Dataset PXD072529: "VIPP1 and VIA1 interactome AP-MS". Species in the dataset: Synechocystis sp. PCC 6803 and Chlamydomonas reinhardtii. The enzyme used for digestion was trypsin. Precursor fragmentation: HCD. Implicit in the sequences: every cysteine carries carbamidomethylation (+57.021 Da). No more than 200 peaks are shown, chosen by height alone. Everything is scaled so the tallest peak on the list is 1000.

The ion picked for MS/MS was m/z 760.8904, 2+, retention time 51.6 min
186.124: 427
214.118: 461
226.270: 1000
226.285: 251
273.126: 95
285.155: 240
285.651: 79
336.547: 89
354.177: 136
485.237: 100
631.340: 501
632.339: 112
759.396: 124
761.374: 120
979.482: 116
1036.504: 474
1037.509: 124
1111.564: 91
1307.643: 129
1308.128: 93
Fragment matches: 631.340 -> y7, 979.482 -> y10, 1036.504 -> y11, 214.118 -> b2, 285.155 -> b3, 354.177 -> b4-H2O, 186.124 -> a2, 485.237 -> internal-PASAGT, 632.339 -> y7 iso1, 1037.509 -> y11 iso1
Top hit: NVASLGGYQPASAGTK
Reliability: 90%
Alternatives: nothing close
Modifications: none
Elemental formula: C65H105N19O23
Monoisotopic mass: 1519.7631 Da
Mass error: +2.1 ppm
Bond coverage: 5 of 15
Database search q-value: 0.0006
From protein: DNA-directed RNA polymerase subunit beta'' (rpoC2, A0A218N8D9)
Residues: 1479-1494
Measured neutral mass: 1519.766 Da
Residues the ladder does not order: N1-V2, S4-L5, G7-Q9, P10-K16